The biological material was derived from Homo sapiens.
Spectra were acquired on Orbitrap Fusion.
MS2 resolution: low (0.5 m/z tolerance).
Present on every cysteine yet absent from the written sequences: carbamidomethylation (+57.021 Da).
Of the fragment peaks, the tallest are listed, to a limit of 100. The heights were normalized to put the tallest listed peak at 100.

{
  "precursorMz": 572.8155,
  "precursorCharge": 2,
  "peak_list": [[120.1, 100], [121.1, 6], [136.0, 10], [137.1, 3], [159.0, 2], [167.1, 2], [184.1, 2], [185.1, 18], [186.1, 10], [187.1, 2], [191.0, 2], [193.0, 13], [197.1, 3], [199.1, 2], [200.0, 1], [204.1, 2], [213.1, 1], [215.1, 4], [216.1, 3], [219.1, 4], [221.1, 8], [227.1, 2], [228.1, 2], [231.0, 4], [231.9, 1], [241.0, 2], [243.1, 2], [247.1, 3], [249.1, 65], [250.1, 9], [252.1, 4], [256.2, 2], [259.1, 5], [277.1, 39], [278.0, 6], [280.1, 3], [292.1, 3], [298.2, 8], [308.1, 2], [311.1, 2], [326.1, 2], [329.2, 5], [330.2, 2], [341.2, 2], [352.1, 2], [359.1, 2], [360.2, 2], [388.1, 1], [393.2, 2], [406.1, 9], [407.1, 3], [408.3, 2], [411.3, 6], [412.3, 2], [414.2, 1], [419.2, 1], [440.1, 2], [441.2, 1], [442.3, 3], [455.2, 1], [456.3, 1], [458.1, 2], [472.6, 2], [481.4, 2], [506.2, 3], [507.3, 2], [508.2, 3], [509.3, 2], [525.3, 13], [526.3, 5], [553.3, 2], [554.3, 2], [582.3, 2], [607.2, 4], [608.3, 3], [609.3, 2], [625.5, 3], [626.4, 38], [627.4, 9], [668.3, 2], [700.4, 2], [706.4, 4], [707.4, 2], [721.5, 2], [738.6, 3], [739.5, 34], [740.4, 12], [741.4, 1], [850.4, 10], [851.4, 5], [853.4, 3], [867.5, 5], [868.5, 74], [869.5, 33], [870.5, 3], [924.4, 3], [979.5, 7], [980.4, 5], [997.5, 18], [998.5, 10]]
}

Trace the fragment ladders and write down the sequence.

The uncharged mass of the precursor at m/z 572.8155 (2+) is 1143.616 Da.

In the y series, reading runs from the C-terminus and begins at water plus a proton (19.018):
y? 185.1: +166.1 = an unread stretch
y? 298.2: +113.1 = L/I
y? 411.3: +113.1 = L/I
y? 525.3: +114.0 = N
y? 626.4: +101.1 = T
y? 739.5: +113.1 = L/I
y? 868.5: +129.0 = E
y? 997.5: +129.0 = E
Intact peptide (MH+) less the final y ion: 147.1 = F

b ladder as read from the N-terminus, with a proton (1.007) as the base:
b2 277.1: +276.1 = possibly E + F, or E + M(+15.99), or L/I + Y
b3 406.1: +129.0 = E

That gives FEELTNLL[166.1]; these steps do not settle the rest. L = Leu or Ile.

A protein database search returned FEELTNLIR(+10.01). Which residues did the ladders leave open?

R(+10.01) weighs 166.109, for the gap of 166.1.
Peptide mass: 1143.616 Da (calculated).

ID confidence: firm
Explained peaks: 167.1: y1-H2O | 185.1: y1 | 249.1: a2 | 259.1: b2-H2O | 277.1: b2 | 280.1: y2-H2O | 298.2: y2 | 406.1: b3 | 407.1: b3 M+1 | 411.3: y3 | 412.3: y3 M+1 | 508.2: y4-NH3 | 525.3: y4 | 526.3: y4 M+1 | 626.4: y5 | 627.4: y5 M+1 | 721.5: y6-H2O | 739.5: y6 | 740.4: y6 M+1 | 850.4: y7-H2O | 868.5: y7 | 869.5: y7 M+1 | 979.5: y8-H2O | 997.5: y8 | 998.5: y8 M+1